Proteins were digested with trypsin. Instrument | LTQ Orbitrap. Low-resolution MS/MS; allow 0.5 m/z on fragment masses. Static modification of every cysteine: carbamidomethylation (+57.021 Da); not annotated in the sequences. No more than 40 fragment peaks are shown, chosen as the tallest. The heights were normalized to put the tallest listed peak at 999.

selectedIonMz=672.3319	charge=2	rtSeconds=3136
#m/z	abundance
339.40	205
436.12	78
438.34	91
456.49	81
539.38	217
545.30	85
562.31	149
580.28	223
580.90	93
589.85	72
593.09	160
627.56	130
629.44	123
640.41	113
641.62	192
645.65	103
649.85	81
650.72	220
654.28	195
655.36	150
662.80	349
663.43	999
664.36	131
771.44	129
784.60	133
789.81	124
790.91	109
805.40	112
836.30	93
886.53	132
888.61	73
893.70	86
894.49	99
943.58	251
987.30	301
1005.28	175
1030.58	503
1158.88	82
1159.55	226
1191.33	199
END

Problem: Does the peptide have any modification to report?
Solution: Reportable modification: yes; a heavy SILAC label on K12.

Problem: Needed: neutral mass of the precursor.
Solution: 1342.649 Da, calculated as (m/z − 1.00728) × 2.

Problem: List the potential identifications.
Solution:
1. ALESGDMTTVWK[+6.0201] (99%)

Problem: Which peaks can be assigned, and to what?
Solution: precursor-H2O++ at 663.43, y9 at 1030.58, y8 at 943.58, y10 at 1159.55, y10++ at 580.28, y4 at 539.38, y2 at 339.40, y7 at 886.53, y6 at 771.44, y5 at 640.41, b8 at 805.40, y3 at 438.34, a6 at 545.30, b9-H2O at 888.61

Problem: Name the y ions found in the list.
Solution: y2, y3, y4, y5, y6, y7, y8, y9 and y10.

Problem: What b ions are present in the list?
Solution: b8.

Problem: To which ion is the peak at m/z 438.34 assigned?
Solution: At m/z 438.34: y3, corresponding to the last 3 residues (VWK), charge 1+.